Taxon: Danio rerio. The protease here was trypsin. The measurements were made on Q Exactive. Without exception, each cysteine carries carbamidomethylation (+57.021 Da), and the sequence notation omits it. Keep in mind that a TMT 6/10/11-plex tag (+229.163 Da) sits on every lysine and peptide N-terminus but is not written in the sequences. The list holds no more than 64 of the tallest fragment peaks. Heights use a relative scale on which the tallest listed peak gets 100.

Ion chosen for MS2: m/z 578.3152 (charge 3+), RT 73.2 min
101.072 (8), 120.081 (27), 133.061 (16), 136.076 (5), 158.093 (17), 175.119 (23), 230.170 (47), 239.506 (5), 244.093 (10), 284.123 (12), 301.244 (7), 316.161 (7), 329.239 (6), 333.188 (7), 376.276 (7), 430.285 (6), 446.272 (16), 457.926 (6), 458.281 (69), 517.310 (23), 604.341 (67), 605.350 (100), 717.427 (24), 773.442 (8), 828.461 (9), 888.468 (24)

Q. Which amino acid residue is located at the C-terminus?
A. Residue: arginine (R).

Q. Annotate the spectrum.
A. 175.119: y1 +R, 333.188: y3 +TG, 446.272: y4 +L, 517.310: y5 +A, 604.341: y6 +S, 717.427: y7 +L, 329.239: b1 +V, 458.281: b2 +E, 605.350: b3 +F, 773.442: b5 +PA, 888.468: b6 +D, 158.093: y1-17, 316.161: y3-17, 828.461: y8-17, 301.244: a1, 430.285: a2, 244.093: internal DQ, 284.123: internal PAD, 101.072: imm Q, 120.081: imm F, 230.170: intact tag

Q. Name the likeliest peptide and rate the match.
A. VEFPADQLSALTGR
Estimated confidence: 0.99

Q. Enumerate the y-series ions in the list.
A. y1, y3, y4, y5, y6 and y7.